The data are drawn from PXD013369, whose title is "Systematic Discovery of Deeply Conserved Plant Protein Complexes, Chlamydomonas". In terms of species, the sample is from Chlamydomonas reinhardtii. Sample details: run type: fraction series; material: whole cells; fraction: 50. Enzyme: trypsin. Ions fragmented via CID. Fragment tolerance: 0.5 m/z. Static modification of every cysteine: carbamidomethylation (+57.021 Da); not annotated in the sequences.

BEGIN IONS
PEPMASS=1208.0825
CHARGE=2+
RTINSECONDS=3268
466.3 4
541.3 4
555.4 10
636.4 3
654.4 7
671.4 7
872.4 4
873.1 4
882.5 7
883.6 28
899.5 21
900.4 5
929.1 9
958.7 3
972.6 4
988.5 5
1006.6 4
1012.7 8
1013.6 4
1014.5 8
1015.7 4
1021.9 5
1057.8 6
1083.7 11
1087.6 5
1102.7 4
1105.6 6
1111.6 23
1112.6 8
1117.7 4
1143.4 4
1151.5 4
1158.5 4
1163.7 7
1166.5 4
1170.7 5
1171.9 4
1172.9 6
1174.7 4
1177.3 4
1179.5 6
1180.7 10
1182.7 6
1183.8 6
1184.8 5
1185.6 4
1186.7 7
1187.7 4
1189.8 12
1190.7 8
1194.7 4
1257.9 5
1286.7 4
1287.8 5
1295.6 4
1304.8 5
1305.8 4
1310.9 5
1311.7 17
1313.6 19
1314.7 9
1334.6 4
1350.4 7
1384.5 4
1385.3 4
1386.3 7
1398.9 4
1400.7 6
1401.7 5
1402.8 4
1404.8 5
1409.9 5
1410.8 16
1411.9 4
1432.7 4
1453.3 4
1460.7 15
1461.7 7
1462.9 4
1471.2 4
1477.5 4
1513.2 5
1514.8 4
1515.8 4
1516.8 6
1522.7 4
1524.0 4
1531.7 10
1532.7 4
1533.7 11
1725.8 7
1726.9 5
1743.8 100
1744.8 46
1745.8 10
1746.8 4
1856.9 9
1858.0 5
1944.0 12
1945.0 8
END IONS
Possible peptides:
  STIAVSLPDAFDSPDGPNDVLER [0.98]
Calculated monoisotopic mass: 2414.1601 Da | Explained intensity: 49% | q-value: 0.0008 | From protein: USP domain-containing protein (CHLRE_12g508250v5, A0A2K3D2Q9) | Species: Chlamydomonas reinhardtii | Neutral mass: 2414.150 Da | Order taken from the database: S1-V5, P8-D9, D12-S13, G16-R23
Fragment matches:
* 541.3 = b6-H2O
* 654.4 = b7-H2O
* 882.5 = y8-NH3
* 899.5 = y8
* 900.4 = y8 13C
* 929.1 = y17^2
* 972.6 = y18^2
* 1014.5 = y9
* 1102.7 = b11
* 1111.6 = y10
* 1112.6 = y10 13C
* 1286.7 = b13-H2O
* 1295.6 = y12-H2O
* 1304.8 = b13
* 1305.8 = b13 13C
* 1313.6 = y12
* 1314.7 = y12 13C
* 1401.7 = b14
* 1402.8 = b14 13C
* 1460.7 = y13
* 1461.7 = y13 13C
* 1514.8 = y14-NH3
* 1515.8 = y14-NH3 13C
* 1516.8 = b15
* 1531.7 = y14
* 1532.7 = y14 13C
* 1725.8 = y16-H2O
* 1743.8 = y16
* 1744.8 = y16 13C
* 1856.9 = y17
* 1858.0 = y17 13C
* 1944.0 = y18
* 1945.0 = y18 13C